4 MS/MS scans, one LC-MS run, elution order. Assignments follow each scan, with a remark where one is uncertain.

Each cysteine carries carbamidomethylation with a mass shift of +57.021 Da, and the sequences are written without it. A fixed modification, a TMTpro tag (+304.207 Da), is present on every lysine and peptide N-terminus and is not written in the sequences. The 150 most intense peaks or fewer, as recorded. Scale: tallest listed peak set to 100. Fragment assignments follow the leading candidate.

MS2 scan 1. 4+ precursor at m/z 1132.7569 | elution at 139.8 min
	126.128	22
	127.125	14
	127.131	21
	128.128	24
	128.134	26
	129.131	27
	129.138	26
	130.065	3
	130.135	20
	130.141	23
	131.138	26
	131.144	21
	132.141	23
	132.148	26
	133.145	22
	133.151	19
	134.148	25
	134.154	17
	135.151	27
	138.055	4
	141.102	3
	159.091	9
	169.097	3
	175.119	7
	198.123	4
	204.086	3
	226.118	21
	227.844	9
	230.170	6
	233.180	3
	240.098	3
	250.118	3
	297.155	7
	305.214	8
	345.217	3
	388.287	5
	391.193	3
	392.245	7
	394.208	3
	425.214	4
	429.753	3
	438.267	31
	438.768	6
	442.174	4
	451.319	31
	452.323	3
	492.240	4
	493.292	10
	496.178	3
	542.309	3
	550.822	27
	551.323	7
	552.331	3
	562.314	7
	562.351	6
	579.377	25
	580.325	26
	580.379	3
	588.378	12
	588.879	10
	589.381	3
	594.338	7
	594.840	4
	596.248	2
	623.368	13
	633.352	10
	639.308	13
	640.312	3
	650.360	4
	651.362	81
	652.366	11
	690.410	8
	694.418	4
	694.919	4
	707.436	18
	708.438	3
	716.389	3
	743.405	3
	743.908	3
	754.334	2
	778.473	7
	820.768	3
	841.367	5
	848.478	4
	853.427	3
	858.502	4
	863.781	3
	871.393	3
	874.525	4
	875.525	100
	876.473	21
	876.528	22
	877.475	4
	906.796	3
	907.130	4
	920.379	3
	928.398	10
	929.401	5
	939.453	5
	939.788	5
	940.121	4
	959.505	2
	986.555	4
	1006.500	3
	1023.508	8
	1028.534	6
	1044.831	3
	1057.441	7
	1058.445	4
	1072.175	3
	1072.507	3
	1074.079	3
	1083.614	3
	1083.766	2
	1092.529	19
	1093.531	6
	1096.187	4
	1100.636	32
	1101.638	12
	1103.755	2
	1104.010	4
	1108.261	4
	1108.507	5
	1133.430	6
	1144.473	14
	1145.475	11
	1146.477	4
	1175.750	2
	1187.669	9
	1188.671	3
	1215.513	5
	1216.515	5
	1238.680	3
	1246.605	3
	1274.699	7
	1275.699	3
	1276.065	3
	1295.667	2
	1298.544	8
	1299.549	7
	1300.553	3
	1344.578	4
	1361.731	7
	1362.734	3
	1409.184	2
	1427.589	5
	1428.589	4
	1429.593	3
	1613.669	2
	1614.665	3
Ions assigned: y1 at 175.119, y3 at 391.193, y4 at 492.240, y5 at 639.308, y6 at 754.334, y7 at 841.367, y8 at 928.398, y9 at 1057.441, y10 at 1144.473, y11 at 1215.513, b8^2 at 743.405, y12-H3PO4 at 1298.544, y13-H3PO4 at 1427.589, y14-H3PO4 at 1613.669, b6-H3PO4 at 1175.750, b6-H3PO4^2 at 588.378, b8-H3PO4^2 at 694.418, imm. W at 159.091, tag ion at 305.214, reporter at 126.128, reporter at 127.125, reporter at 127.131, reporter at 128.128, reporter at 128.134, reporter at 129.131, reporter at 129.138, reporter at 130.135, reporter at 130.141, reporter at 131.138, reporter at 131.144, reporter at 132.141, reporter at 132.148, reporter at 133.145, reporter at 133.151, reporter at 134.148, reporter at 134.154, reporter at 135.151, b6-H3PO4^2 isotope at 588.879, b6-H3PO4^2 2nd isotope at 589.381, y5 isotope at 640.312, b8-H3PO4^2 isotope at 694.919, b8^2 isotope at 743.908, y8 isotope at 929.401, y9 isotope at 1058.445, y10 isotope at 1145.475, y10 2nd isotope at 1146.477, y11 isotope at 1216.515, y12-H3PO4 isotope at 1299.549, y12-H3PO4 2nd isotope at 1300.553, y13-H3PO4 isotope at 1428.589, y13-H3PO4 2nd isotope at 1429.593, y14-H3PO4 isotope at 1614.665
Candidate: RAAAKS[Phospho]PDLSNQNSDQANEEWET[Phospho]ASESSDFTSER at M+2
Estimated confidence: 80%
Close rivals: another sequence or form (prob. 20%)

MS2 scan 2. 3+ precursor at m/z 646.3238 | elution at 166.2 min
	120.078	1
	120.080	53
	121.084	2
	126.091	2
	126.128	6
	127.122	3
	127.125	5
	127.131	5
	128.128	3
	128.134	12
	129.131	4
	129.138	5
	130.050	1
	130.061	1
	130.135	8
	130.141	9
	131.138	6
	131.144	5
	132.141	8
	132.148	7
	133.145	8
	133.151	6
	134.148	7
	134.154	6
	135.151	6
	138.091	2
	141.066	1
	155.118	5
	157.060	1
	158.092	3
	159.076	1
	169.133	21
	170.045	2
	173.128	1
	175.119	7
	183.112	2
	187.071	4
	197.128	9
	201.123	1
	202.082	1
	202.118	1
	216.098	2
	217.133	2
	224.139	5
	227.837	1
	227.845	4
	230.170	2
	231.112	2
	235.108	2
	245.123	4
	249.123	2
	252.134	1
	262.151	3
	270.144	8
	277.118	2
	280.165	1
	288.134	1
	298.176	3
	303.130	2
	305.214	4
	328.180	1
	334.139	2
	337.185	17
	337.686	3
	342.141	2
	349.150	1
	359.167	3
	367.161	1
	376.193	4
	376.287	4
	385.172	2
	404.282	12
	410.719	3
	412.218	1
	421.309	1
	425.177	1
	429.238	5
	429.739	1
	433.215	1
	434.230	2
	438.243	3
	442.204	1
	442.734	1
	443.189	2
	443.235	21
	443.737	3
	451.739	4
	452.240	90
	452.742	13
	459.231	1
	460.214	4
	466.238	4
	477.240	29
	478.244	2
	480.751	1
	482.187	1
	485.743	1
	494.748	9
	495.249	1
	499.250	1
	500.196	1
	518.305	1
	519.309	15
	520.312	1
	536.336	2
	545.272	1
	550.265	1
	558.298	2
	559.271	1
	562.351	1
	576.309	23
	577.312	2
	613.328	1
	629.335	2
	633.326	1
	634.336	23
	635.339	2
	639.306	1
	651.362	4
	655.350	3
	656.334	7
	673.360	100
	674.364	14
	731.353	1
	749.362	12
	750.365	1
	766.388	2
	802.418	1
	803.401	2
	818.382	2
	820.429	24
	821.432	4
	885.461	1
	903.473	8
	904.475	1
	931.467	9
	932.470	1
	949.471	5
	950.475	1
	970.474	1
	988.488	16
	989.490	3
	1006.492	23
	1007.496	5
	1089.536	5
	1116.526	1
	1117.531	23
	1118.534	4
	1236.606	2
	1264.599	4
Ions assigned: y1 at 175.119, y2 at 262.151, y3 at 376.193, y4 at 477.240, y5 at 576.309, y6 at 673.360, y6^2 at 337.185, y7 at 820.429, y7^2 at 410.719, y8 at 949.471, y9 at 1006.492, b1 at 404.282, b2 at 519.309, b3 at 634.336, b4 at 749.362, b5 at 818.382, b6 at 931.467, b7 at 988.488, b8 at 1117.531, b9 at 1264.599, y1-NH3 at 158.092, y2-NH3 at 245.123, y3-NH3 at 359.167, y4-H2O at 459.231, y4-NH3 at 460.214, y5-H2O at 558.298, y6-H2O at 655.350, y6-NH3 at 656.334, y6-H2O^2 at 328.180, y7-H2O at 802.418, y7-NH3 at 803.401, y8-H2O^2 at 466.238, y9-H2O^2 at 494.748, b4-H2O at 731.353, b7-H2O at 970.474, a1 at 376.287, a6 at 903.473, a8 at 1089.536, a9 at 1236.606, int S[Dehydrated]L-CO at 155.118, int GE-CO at 159.076, int PV-CO at 169.133, int VT-CO at 173.128, int S[Dehydrated]L at 183.112, int GE at 187.071, int PV at 197.128, int VT at 201.123, int NS at 202.082, int TN at 216.098, int EF-CO at 249.123, int EF at 277.118, int PVT-H2O at 280.165, int PVT at 298.176, int TNS at 303.130, int GEF at 334.139, int PVTN at 412.218, int PVTNS at 499.250, imm. F at 120.080, tag ion at 305.214, reporter at 126.128, reporter at 127.122, reporter at 127.125, reporter at 127.131, reporter at 128.128, reporter at 128.134, reporter at 129.131, reporter at 129.138, reporter at 130.135, reporter at 130.141, reporter at 131.138, reporter at 131.144, reporter at 132.141, reporter at 132.148, reporter at 133.145, reporter at 133.151, reporter at 134.148, reporter at 134.154, reporter at 135.151, imm. F isotope at 121.084, y6^2 isotope at 337.686, y4 isotope at 478.244, y9-H2O^2 isotope at 495.249, b2 isotope at 520.312, y5 isotope at 577.312, b3 isotope at 635.339, y6 isotope at 674.364, b4 isotope at 750.365, y7 isotope at 821.432, a6 isotope at 904.475, b6 isotope at 932.470, y8 isotope at 950.475, b7 isotope at 989.490, y9 isotope at 1007.496, b8 isotope at 1118.534
Candidate: VDDDS[Dehydrated]LGEFPVTNSR
Estimated confidence: 85%
Close rivals: another sequence or form (prob. 15%)

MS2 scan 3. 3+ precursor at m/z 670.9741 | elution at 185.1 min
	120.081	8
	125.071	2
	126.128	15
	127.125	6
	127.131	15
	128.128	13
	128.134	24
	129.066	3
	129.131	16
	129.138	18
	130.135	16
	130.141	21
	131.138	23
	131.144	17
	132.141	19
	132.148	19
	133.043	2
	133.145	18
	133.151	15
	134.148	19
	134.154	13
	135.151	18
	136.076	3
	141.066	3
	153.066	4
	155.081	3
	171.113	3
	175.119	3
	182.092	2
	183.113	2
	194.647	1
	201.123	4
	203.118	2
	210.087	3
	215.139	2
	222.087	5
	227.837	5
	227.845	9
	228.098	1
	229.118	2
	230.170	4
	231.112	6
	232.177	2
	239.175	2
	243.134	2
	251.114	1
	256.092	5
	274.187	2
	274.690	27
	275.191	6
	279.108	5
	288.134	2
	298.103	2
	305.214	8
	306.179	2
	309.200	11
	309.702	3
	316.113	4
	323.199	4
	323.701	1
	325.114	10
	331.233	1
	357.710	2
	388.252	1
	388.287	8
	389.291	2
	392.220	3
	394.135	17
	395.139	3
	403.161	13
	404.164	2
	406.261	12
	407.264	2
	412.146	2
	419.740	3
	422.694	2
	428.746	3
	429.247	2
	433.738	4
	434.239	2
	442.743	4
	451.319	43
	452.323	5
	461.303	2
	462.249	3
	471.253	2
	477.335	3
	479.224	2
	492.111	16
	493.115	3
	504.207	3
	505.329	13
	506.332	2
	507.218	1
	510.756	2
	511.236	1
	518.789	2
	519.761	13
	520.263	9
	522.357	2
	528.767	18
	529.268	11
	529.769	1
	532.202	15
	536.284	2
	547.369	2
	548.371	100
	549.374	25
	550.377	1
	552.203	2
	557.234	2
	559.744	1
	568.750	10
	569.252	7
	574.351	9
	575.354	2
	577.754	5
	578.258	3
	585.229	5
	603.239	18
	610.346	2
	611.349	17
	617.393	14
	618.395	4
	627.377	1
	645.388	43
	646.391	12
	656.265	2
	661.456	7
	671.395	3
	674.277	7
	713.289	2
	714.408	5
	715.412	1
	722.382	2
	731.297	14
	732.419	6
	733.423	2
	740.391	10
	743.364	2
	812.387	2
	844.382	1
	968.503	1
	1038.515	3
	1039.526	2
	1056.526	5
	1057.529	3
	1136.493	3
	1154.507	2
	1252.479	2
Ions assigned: y1 at 451.319, y2 at 548.371, y2^2 at 274.690, y3 at 661.456, y3^2 at 331.233, b1 at 406.261, b2 at 505.329, b4 at 743.364, b3-H3PO4 at 574.351, b4-H3PO4 at 645.388, b5-H3PO4 at 732.419, b5-H2O at 812.387, b9-H3PO4 at 1252.479, a2 at 477.335, tag ion at 305.214, reporter at 126.128, reporter at 127.125, reporter at 127.131, reporter at 128.128, reporter at 128.134, reporter at 129.131, reporter at 129.138, reporter at 130.135, reporter at 130.141, reporter at 131.138, reporter at 131.144, reporter at 132.141, reporter at 132.148, reporter at 133.145, reporter at 133.151, reporter at 134.148, reporter at 134.154, reporter at 135.151, y2^2 isotope at 275.191, b1 isotope at 407.264, y1 isotope at 452.323, b2 isotope at 506.332, y2 isotope at 549.374, y2 2nd isotope at 550.377, b3-H3PO4 isotope at 575.354, b4-H3PO4 isotope at 646.391, b5-H3PO4 isotope at 733.423
Candidate: TVS[Phospho]ASS[Phospho]T[Phospho]GDLPK
Estimated confidence: 85%
Close rivals: TVS[Phospho]AS[Phospho]S[Phospho]TGDLPK (prob. 10%)
The doubt is over which residue is modified.

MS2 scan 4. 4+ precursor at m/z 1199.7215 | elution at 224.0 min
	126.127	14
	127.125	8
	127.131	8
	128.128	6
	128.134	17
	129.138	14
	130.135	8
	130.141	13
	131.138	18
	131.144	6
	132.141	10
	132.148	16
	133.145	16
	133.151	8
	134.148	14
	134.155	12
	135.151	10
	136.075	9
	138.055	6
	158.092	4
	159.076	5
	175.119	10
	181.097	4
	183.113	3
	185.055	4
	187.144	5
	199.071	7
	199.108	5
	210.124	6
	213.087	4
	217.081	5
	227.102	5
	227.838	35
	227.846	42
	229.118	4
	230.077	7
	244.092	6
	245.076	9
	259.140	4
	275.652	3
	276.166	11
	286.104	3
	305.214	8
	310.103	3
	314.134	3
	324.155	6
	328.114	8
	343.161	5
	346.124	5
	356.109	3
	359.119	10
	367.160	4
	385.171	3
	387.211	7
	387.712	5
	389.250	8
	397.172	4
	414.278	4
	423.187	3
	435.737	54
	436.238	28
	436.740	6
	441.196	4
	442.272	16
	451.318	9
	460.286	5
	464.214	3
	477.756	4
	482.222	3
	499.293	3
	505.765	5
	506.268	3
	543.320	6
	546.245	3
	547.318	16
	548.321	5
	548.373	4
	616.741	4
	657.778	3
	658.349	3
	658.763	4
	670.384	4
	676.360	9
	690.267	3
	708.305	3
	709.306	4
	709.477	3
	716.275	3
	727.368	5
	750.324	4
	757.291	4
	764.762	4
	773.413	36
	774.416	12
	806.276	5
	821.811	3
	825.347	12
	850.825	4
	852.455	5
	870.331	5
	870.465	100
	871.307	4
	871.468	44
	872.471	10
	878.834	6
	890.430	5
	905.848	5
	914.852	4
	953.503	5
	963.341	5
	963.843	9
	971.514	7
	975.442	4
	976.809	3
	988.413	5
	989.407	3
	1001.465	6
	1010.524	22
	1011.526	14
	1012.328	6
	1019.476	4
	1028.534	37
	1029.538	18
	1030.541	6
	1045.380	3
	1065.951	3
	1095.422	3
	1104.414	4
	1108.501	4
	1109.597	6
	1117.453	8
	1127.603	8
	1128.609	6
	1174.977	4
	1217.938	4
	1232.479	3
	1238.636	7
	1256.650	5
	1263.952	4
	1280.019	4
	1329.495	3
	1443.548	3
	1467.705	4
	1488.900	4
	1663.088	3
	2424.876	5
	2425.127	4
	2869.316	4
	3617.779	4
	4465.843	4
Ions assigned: y1 at 175.119, y2 at 276.166, y3 at 389.250, y4 at 460.286, y5 at 547.318, y6 at 676.360, y7 at 773.413, y7^2 at 387.211, y8 at 870.465, y8^2 at 435.737, y9 at 971.514, y10 at 1028.534, y11 at 1127.603, y12 at 1256.650, b1 at 442.272, b2 at 543.320, b4 at 825.347, b5 at 988.413, b6 at 1117.453, b7 at 1232.479, b7^2 at 616.741, b9^2 at 764.762, b13^2 at 976.809, b14^2 at 1012.328, y1-NH3 at 158.092, y2-NH3 at 259.140, y6-H2O at 658.349, y8-H2O at 852.455, y9-H2O at 953.503, y10-H2O at 1010.524, y10-H2O^2 at 505.765, y11-H2O at 1109.597, y12-H2O at 1238.636, y14-H2O at 1467.705, b4-H3PO4 at 727.368, b5-H3PO4 at 890.430, b6-H3PO4 at 1019.476, b10-H3PO4^2 at 806.276, b14-H3PO4^2 at 963.341, a1 at 414.278, int GT at 159.076, int TP-H2O at 181.097, int TD-H2O at 199.071, int TP at 199.108, int TD at 217.081, int PE at 227.102, int LD at 229.118, int ND at 230.077, int DQ at 244.092, int ED at 245.076, int PES at 314.134, int PPE at 324.155, int LND at 343.161, int NDE at 359.119, int PESA at 385.171, int PPESA at 482.222, imm. Y at 136.075, tag ion at 305.214, reporter at 126.127, reporter at 127.125, reporter at 127.131, reporter at 128.128, reporter at 128.134, reporter at 129.138, reporter at 130.135, reporter at 130.141, reporter at 131.138, reporter at 131.144, reporter at 132.141, reporter at 132.148, reporter at 133.145, reporter at 133.151, reporter at 134.148, reporter at 134.155, reporter at 135.151, y7^2 isotope at 387.712, y8^2 isotope at 436.238, y8^2 2nd isotope at 436.740, y10-H2O^2 isotope at 506.268, y5 isotope at 548.321, y7 isotope at 774.416, y8 isotope at 871.468, y8 2nd isotope at 872.471, b14-H3PO4^2 isotope at 963.843, b5 isotope at 989.407, y10-H2O isotope at 1011.526, y10 isotope at 1029.538, y10 2nd isotope at 1030.541, y11 isotope at 1128.609
Candidate: HTS[Phospho]DYEDT[Phospho]DT[Phospho]EGGAYTDQELDET[Phospho]LNDEVGTPPESAITR
Estimated confidence: 30%
Close rivals: HTS[Phospho]DYEDT[Phospho]DT[Phospho]EGGAYTDQELDETLNDEVGT[Phospho]PPESAITR (prob. 25%); HTS[Phospho]DYEDT[Phospho]DT[Phospho]EGGAYT[Phospho]DQELDETLNDEVGTPPESAITR (prob. 20%); HTS[Phospho]DYEDT[Phospho]DT[Phospho]EGGAY[Phospho]TDQELDETLNDEVGTPPESAITR (prob. 20%)
The doubt is over which residue is modified.

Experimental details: The sample was sourced from Homo sapiens. Protease: trypsin. Frag. method: HCD.